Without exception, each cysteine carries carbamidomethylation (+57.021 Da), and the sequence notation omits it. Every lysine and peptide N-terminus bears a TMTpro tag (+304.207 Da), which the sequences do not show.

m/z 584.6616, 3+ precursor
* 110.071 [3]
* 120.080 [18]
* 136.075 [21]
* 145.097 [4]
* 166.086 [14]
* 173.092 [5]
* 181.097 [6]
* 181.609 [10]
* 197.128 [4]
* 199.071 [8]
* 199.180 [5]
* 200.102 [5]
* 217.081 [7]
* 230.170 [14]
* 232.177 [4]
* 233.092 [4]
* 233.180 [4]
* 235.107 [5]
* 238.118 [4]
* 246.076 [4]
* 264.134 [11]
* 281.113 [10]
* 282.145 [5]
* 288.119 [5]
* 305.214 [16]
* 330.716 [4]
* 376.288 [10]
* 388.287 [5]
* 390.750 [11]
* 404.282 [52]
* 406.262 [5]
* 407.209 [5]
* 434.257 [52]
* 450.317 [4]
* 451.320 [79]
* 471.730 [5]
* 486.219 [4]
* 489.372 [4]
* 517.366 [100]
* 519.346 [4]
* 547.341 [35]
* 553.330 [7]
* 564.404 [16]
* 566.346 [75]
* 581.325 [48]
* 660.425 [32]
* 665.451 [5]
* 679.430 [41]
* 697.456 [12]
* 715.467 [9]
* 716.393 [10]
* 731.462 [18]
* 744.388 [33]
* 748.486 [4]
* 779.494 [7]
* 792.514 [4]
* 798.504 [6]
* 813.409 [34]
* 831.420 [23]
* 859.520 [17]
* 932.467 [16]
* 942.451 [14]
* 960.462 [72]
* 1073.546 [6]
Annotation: 451.320 = y1 | 566.346 = y2 | 679.430 = y3 | 792.514 = y4 | 434.257 = b1 | 581.325 = b2 | 744.388 = b3 | 831.420 = b4 | 960.462 = b5 | 1073.546 = b6 | 813.409 = b4-H2O | 942.451 = b5-H2O | 406.262 = a1 | 553.330 = a2 | 716.393 = a3 | 932.467 = a5 | 199.071 = int(SE-H2O) | 217.081 = int(SE) | 120.080 = immonium F | 136.075 = immonium Y | 305.214 = cleaved tag
Top candidate: EFYSEILDK (high, 99%)
Elemental formula: C69[13C]14H128N12[15N]4O24
Matched intensity: 54%
Bonds covered: 8 of 8
Protein: Large ribosomal subunit protein bL28m (MRPL28, Q13084)
Location: 113-121
Organism: Homo sapiens
Precursor neutral mass: 1750.963 Da
Residues whose order the peaks leave open: none

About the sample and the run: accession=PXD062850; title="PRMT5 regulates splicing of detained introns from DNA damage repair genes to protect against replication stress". Organism of origin: Homo sapiens. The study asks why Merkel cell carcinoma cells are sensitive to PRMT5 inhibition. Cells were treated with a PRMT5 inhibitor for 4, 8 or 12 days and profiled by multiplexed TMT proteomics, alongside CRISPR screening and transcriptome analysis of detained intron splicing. Experimental condition: material: Merkel cell carcinoma cells. Protein cleavage by trypsin. Recorded with HCD fragmentation (instrument: Orbitrap Eclipse).